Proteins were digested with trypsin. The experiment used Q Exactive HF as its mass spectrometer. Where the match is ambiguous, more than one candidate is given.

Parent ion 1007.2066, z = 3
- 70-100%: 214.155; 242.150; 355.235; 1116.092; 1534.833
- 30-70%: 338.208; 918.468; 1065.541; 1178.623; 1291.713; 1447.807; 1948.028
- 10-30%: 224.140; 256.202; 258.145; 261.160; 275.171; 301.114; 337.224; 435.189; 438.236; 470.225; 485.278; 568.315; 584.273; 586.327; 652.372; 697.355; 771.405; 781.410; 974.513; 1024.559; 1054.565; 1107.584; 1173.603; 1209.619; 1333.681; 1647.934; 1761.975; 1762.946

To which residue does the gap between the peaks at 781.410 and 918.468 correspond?
Gap of 137.058 observed, consistent with residue mass 137.059 for histidine (H).

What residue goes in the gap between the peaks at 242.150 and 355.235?
The spacing of 113.085 matches leucine or isoleucine (L/I), whose residue mass is 113.084.

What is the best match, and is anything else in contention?
QLLFTADPSVGENISGVILFHETLYQK
How sure: confident, 99%
Close rivals: none

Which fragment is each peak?
1116.092: y20^2+, 355.235: b3, 214.155: a2, 242.150: b2, 1534.833: y13, 918.468: y7, 1065.541: y8, 1178.623: y9, 1291.713: y10, 1948.028: y17, 338.208: b3-NH3, 1447.807: y12, 771.405: b7-H2O, 438.236: y3, 781.410: y6, 1761.975: y15, 435.189: int(FTAD), 337.224: b3-H2O, 652.372: y5, 1647.934: y14, 584.273: int(PSVGEN), 224.140: b2-H2O, 974.513: y17^2+, 586.327: b5-NH3, 258.145: y2-NH3, 1107.584: y20-NH3^2+, 275.171: y2, 261.160: int(LF), 1173.603: y21^2+, 470.225: int(PSVGE), 485.278: b4-NH3, 1054.565: b10-H2O, 301.114: int(GEN)

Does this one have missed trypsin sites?
Zero.